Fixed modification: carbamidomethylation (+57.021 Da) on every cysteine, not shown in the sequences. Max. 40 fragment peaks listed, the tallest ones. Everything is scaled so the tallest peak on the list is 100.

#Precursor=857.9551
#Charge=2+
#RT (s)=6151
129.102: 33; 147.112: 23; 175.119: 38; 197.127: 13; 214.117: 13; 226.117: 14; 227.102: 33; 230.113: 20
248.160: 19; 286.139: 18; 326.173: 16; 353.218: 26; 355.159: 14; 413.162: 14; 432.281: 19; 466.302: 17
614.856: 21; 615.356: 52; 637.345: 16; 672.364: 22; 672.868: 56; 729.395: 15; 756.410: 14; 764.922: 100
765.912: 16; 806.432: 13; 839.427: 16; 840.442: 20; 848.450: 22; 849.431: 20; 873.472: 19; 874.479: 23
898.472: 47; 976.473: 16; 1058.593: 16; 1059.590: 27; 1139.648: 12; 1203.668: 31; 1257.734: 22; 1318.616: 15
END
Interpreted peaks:
147.112,y1
248.160,y2
432.281,y4
1203.668,y11
764.922,y14(2+)
413.162,b4
129.102,y1-18
756.410,y14-17(2+)
849.431,precursor-17(2+)
326.173,int PEV
Peptide candidates:
  DAPEVNM(+15.99)NLGLIALTK, very likely, 90%
Theoretical neutral mass: 1713.8971 Da
Precursor mass error: -0.9 ppm
Explained intensity: 30%
Bonds covered: 6 of 15
Measured neutral mass: 1713.896 Da
Order taken from the database: D1-A2, P3-E4, N6-I12, A13-L14

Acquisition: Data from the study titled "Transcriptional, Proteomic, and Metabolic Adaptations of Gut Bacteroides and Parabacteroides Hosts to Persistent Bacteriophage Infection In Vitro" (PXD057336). The sample was digested using trypsin. Which instrument and fragmentation? Orbitrap Exploris 480 and HCD.